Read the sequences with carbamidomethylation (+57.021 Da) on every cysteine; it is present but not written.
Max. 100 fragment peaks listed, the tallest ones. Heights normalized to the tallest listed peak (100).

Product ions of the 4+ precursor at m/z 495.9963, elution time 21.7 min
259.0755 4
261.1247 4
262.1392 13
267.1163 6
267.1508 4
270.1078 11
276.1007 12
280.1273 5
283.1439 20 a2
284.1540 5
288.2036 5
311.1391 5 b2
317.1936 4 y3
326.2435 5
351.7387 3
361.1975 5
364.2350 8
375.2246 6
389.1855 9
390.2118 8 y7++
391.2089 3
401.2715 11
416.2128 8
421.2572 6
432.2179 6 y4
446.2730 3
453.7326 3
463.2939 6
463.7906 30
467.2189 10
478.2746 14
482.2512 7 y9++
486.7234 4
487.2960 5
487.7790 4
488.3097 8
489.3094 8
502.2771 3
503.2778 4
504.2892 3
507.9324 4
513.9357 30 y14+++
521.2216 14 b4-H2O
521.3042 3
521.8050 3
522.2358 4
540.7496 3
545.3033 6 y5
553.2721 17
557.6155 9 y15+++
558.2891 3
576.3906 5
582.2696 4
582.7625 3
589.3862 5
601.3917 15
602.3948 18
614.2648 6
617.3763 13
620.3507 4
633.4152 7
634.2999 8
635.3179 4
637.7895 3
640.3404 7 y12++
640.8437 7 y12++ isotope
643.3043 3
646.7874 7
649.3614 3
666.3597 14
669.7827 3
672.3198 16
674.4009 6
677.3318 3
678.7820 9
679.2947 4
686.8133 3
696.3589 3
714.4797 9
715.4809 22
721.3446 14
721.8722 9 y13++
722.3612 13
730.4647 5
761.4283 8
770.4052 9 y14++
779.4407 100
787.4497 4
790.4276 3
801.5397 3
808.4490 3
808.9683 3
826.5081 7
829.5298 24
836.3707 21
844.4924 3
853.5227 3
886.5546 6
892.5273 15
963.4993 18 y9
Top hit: FYMPYSTKPSPHLDAAR - 99%
PTMs: none
Calculated monoisotopic mass: 1979.9564 Da
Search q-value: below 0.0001
Observed mass: 1979.956 Da
Probably mixed in: M[Oxidation]QIILLDK, charge 2, m/z 495.29; its peaks: y2 262.1392, b2 276.1007, y3 375.2246, b3 389.1855, y4 488.3097, y5 601.3917, y6 714.4797

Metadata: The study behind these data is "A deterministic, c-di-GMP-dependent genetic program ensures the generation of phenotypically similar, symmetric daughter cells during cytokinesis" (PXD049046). Sample source (organism): Myxococcus xanthus. Recorded for this sample: material: cells; treatment: biotin 100 µM and cephalexin 35 µg/ml; time: 4 h; medium: 1% CTT liquid medium; extract: streptavidin enrichment of biotinylated proteins, on-bead tryptic digest. Digested with trypsin. Setup: Orbitrap Exploris 480, HCD.